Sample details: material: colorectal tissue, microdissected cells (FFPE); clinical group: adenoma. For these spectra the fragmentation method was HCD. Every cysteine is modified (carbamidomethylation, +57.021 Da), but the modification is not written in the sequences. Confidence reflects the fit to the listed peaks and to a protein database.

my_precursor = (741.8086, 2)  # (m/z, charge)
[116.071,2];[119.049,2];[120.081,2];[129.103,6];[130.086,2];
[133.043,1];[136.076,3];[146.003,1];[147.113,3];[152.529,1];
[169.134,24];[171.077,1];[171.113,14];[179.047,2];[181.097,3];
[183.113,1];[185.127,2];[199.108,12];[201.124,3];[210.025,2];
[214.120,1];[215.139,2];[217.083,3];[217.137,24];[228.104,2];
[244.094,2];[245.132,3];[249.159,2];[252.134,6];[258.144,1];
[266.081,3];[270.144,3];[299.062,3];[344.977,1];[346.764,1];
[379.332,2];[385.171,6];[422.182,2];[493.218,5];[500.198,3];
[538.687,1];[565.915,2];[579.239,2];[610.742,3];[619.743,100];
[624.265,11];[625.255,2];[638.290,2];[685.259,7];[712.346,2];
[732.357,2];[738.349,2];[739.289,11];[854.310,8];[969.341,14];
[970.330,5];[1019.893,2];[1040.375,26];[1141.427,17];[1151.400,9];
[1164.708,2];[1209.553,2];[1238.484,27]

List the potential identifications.
LMPTADDDMARSC, confident, 99%

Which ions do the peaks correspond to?
m/z 133.043: immonium C(cam)
m/z 171.113: PT-CO internal
m/z 179.047: y1
m/z 181.097: PT-H2O internal
m/z 199.108: PT internal
m/z 217.137: a2
m/z 245.132: b2
m/z 252.134: PTA-H2O internal
m/z 266.081: y2
m/z 270.144: PTA internal
m/z 385.171: PTAD internal
m/z 422.182: y3
m/z 493.218: y4
m/z 500.198: PTADD internal
m/z 610.742: y11-H2O²⁺
m/z 619.743: y11²⁺
m/z 624.265: y5
m/z 685.259: y12²⁺
m/z 739.289: y6
m/z 854.310: y7
m/z 969.341: y8
m/z 1040.375: y9
m/z 1141.427: y10
m/z 1238.484: y11

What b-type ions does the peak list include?
b2.

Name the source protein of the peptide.
Ubiquitin carboxyl-terminal hydrolase 24 (USP24, Q9UPU5), residues 1185 to 1197.

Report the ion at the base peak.
The ion at m/z 619.743 is y11²⁺, corresponding to the last 11 residues (PTADDDMARSC), charge 2+.